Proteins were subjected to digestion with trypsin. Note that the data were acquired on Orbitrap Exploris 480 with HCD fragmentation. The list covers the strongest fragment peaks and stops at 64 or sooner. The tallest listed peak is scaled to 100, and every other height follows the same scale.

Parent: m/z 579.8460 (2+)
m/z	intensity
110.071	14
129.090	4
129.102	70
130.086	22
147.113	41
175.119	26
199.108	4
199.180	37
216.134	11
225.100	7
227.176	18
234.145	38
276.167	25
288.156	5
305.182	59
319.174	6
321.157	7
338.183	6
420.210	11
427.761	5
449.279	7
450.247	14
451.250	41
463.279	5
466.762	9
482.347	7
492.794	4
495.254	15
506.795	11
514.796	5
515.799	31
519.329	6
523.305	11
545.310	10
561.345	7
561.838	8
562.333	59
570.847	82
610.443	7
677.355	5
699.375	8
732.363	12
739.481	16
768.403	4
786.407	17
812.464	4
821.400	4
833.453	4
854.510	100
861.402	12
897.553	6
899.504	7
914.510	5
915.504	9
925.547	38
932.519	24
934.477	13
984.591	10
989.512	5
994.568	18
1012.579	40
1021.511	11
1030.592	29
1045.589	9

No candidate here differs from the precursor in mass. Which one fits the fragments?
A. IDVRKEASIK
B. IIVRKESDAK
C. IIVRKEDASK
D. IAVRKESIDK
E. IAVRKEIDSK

Option C: IIVRKEDASK.

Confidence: 0.99
Peaks accounted for:
y1-H2O: 129.102
y1-NH3: 130.086
y1: 147.113
a2: 199.180
y2-H2O: 216.134
b2: 227.176
y2: 234.145
y3-NH3: 288.156
y3: 305.182
y4: 420.210
b7++: 427.761
b8++: 463.279
y8++: 466.762
b4: 482.347
b9++: 506.795
y9-NH3++: 514.796
y9++: 523.305
prec-H2O++: 570.847
b5: 610.443
y6: 677.355
b6: 739.481
y7: 833.453
b7: 854.510
a8: 897.553
y8-H2O: 914.510
b8: 925.547
y8: 932.519
a9: 984.591
b9-H2O: 994.568
b9: 1012.579
y9: 1045.589